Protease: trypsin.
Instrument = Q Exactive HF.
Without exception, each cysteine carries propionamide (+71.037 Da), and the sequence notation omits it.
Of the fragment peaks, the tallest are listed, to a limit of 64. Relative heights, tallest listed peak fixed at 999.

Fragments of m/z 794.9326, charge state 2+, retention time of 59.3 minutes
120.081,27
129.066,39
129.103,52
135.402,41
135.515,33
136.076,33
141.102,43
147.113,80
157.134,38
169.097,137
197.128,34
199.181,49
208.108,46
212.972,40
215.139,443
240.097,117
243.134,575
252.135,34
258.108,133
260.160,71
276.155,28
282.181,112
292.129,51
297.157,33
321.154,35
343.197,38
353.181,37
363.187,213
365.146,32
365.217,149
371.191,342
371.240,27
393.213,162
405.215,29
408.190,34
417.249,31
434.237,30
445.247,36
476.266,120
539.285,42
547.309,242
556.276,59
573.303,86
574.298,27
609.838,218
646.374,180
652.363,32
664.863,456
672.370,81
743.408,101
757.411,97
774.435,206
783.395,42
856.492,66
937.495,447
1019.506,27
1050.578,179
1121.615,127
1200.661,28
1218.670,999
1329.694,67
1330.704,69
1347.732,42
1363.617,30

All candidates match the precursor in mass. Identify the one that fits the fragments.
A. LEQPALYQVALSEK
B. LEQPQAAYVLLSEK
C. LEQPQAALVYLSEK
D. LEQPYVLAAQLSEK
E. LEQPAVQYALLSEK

Candidate A, LEQPALYQVALSEK. b and y ions with a match: 16 for A, 9 for B, 9 for C, 9 for D and 11 for E.

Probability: 0.99
Explained peaks: y11 (1218.670) | b2 (243.134) | y12-H2O 2+ (664.863) | y8 (937.495) | a2 (215.139) | b3 (371.191) | y5 (547.309) | y11 2+ (609.838) | y3 (363.187) | y7 (774.435) | y6 (646.374) | y9 (1050.578) | int PA (169.097) | int EQ (258.108) | y10 (1121.615) | y4 (476.266) | int EQ-H2O (240.097) | int PAL (282.181) | y7-NH3 (757.411) | int PALYQ (573.303) | int PALYQV (672.370) | y1 (147.113) | y12-NH3 iso1 (1330.704) | y12-NH3 (1329.694) | y1-H2O (129.103) | int YQ (292.129) | int PA-CO (141.102) | b5 (539.285) | a3 (343.197) | b3-H2O (353.181) | int PALY (445.247) | int QPA (297.157) | Y immonium (136.076) | b6 (652.363) | int LYQ (405.215) | y11-H2O (1200.661) | y2 (276.155)